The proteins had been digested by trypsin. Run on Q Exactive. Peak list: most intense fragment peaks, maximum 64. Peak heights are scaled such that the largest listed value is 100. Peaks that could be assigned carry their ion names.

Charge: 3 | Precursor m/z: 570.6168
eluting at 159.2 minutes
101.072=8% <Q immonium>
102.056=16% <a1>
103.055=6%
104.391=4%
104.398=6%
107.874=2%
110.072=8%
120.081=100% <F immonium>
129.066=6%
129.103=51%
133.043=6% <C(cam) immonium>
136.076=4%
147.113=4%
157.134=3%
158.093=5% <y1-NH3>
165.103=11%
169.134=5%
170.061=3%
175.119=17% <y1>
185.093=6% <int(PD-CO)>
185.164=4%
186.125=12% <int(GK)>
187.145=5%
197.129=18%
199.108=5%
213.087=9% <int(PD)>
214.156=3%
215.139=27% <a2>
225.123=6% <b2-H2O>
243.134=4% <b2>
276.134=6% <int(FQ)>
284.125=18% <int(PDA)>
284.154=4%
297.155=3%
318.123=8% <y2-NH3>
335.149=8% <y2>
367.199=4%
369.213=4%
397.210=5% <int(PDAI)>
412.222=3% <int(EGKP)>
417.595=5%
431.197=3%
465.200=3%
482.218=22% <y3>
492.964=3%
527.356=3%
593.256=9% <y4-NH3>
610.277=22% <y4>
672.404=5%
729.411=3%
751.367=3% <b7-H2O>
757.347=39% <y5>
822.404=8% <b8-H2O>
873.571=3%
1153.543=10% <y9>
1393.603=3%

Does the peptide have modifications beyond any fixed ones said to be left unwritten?
Yes, report carbamidomethylation on C13.

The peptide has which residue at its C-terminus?
It is arginine (R).

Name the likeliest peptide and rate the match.
ELEGKPDAIFQFC(cam)R
ID confidence: confident, 99%